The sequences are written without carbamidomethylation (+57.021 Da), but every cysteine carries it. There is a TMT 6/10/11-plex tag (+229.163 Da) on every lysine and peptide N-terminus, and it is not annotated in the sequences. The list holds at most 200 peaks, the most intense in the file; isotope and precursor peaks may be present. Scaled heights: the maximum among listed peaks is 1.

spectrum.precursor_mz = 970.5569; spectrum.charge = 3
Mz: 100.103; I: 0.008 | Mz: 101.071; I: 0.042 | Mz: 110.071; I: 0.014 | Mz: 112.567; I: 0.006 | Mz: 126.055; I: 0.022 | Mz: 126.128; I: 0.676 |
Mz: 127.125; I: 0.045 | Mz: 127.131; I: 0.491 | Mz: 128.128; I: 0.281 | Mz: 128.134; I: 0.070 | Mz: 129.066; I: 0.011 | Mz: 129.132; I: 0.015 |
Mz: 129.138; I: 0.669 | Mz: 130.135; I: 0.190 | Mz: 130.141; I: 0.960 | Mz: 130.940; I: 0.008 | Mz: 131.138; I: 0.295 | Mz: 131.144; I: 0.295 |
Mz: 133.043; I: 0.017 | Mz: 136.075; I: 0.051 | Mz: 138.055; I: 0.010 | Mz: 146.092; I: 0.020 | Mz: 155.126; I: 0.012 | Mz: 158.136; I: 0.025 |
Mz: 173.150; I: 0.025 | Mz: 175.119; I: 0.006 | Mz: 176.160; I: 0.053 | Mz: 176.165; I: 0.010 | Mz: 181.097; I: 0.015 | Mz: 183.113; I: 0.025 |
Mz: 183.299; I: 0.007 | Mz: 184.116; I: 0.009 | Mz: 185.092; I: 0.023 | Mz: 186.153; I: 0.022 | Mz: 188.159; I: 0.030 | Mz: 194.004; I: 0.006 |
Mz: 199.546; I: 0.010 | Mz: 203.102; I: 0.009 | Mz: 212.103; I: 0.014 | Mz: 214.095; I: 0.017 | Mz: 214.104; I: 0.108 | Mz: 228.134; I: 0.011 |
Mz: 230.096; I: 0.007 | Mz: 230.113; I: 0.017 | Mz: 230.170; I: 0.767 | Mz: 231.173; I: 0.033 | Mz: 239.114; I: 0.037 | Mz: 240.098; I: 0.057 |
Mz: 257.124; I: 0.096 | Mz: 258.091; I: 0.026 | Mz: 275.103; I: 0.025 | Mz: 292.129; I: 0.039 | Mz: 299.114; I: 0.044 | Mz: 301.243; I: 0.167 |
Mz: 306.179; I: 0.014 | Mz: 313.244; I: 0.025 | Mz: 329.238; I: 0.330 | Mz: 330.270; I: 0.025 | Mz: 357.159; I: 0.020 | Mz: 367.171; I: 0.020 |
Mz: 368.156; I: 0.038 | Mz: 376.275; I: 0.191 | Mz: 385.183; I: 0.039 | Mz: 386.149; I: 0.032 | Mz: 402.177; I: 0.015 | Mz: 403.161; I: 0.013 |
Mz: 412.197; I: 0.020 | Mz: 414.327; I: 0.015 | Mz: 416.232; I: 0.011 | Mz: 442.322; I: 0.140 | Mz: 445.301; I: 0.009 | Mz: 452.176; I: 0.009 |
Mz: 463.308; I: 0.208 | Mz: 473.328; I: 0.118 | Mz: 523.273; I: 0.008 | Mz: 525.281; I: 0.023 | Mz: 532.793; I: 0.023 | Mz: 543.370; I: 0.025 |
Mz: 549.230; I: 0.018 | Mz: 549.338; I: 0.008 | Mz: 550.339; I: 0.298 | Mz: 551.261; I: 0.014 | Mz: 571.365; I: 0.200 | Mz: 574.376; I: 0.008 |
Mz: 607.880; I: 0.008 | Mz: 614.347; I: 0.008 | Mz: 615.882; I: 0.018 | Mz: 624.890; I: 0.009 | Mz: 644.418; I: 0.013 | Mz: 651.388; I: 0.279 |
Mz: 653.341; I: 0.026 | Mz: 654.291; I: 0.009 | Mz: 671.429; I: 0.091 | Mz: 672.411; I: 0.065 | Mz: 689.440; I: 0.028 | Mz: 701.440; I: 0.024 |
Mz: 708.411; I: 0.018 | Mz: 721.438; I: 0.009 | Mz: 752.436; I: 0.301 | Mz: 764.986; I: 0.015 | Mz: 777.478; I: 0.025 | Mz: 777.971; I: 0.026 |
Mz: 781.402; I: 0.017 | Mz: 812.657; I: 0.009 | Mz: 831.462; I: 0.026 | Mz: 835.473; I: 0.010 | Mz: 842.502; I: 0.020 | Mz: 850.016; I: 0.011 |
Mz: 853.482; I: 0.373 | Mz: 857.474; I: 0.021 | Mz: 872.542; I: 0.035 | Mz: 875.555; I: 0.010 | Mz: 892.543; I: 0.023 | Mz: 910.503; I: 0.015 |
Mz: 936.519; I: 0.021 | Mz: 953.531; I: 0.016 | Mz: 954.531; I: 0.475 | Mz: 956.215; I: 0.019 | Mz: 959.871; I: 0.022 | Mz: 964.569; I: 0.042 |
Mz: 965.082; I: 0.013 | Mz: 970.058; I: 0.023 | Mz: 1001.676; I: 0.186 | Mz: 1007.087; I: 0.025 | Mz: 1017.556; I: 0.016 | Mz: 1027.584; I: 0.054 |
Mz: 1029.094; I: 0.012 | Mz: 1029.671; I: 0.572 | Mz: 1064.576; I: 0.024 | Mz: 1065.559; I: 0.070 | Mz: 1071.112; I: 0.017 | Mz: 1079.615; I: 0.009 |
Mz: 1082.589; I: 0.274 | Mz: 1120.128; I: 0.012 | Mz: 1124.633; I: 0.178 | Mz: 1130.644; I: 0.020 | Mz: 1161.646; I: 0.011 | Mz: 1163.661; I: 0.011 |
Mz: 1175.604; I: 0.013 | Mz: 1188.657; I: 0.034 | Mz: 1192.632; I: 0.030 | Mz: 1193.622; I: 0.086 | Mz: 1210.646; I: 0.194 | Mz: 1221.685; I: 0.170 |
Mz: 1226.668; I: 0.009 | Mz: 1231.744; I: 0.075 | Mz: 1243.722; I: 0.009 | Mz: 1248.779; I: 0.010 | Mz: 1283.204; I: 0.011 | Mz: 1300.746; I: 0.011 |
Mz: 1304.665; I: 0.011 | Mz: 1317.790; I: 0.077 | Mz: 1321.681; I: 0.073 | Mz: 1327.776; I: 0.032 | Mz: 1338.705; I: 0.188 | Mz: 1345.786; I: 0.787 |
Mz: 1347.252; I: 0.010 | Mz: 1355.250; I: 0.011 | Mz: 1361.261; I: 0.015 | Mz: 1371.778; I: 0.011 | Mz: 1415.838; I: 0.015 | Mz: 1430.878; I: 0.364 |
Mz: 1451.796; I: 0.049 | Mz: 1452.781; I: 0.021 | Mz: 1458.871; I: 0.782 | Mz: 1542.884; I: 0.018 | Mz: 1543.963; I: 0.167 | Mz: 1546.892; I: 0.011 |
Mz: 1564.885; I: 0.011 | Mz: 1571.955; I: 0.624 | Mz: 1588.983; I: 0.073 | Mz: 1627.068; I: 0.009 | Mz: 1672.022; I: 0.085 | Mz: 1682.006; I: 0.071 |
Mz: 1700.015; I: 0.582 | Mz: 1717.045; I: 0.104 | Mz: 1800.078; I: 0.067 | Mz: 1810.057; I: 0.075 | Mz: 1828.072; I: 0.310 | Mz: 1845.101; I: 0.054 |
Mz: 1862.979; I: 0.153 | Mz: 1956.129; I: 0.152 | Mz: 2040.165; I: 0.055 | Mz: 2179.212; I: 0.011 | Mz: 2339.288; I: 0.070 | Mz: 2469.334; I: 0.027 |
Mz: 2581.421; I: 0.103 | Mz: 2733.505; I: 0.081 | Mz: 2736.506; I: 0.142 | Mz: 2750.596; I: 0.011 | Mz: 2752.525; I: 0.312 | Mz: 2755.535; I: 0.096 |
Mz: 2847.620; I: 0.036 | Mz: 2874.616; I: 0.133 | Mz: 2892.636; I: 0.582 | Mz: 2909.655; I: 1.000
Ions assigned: y1 +K at 376.275, y2 +S at 463.308, y3 +S at 550.339, y4 +T at 651.388, y5 +T at 752.436, y6 +T at 853.482, y7 +T at 954.531, y8 +Q at 1082.589, y9 +Q at 1210.646, y10 +Q at 1338.705, y11 +L at 1451.796, y12 +L at 1564.885, y16 at 2339.288, y18 +LE at 2581.421, b1 +V at 329.238, b2 +L at 442.322, b3 +E at 571.365, b4 +T at 672.411, b5 +K at 1029.671, b6 +W[Oxidation] at 1231.744, b7 +N at 1345.786, b8 +L at 1458.871, b9 +L at 1571.955, b10 +Q at 1700.015, b11 +Q at 1828.072, b12 +Q at 1956.129, b13 2+ +T at 1029.094, b14 2+ +T at 1079.615, y2-H2O at 445.301, y6-H2O at 835.473, y7-H2O at 936.519, y8-H2O at 1064.576, y8-NH3 at 1065.559, y8-H2O 2+ at 532.793, y9-H2O at 1192.632, y9-NH3 at 1193.622, y10-NH3 at 1321.681, y14-H2O at 1862.979, y16-NH3 2+ at 1161.646, b7-H2O at 1327.776, b9-H2O 2+ at 777.478, b10-H2O at 1682.006, b11-H2O at 1810.057, b13-NH3 at 2040.165, b14-NH3 2+ at 1071.112, a1 at 301.243, a2 at 414.327, a3 at 543.370, a4 at 644.418, a5 at 1001.676, a7 at 1317.790, a8 at 1430.878, a9 at 1543.963, a10 at 1672.022, a11 at 1800.078, prec at 2909.655, int. TT-H2O at 185.092, int. TT at 203.102, int. QT-H2O at 212.103, int. NL at 228.134, int. QT at 230.113, int. QQ at 257.124, int. QQQ at 385.183, int. LETK at 701.440, imm. Q at 101.071, cleaved tag at 230.170, tag reporter at 126.128, tag reporter at 127.125, tag reporter at 127.131, tag reporter at 128.128, tag reporter at 128.134, tag reporter at 129.132, tag reporter at 129.138, tag reporter at 130.135, tag reporter at 130.141, tag reporter at 131.138, tag reporter at 131.144, cleaved tag isotope at 231.173
Putative IDs:
#1 VLETKW[Oxidation]NLLQQQTTTTSSK	0.90
PTMs: oxidation on W6
Molecular formula: C120[13C]12H220N29[15N]3O40
Calculated monoisotopic mass: 2908.6478 Da
Explained intensity: 79%
Bond coverage: 18 of 18
Organism: Homo sapiens
Observed mass: 2908.649 Da
Order not shown by the fragments: none

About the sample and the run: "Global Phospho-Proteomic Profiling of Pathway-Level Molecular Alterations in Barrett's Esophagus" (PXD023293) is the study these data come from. The sample was sourced from Homo sapiens. Conditions of this sample: material: esophageal biopsy; multiplexed: Barrett's esophagus, paired adjacent normal and non-Barrett's control biopsies. Digestion was done with trypsin. The instrument used was Q Exactive HF-X. Where isotope peaks gave a fragment's charge, it was converted to its singly charged m/z.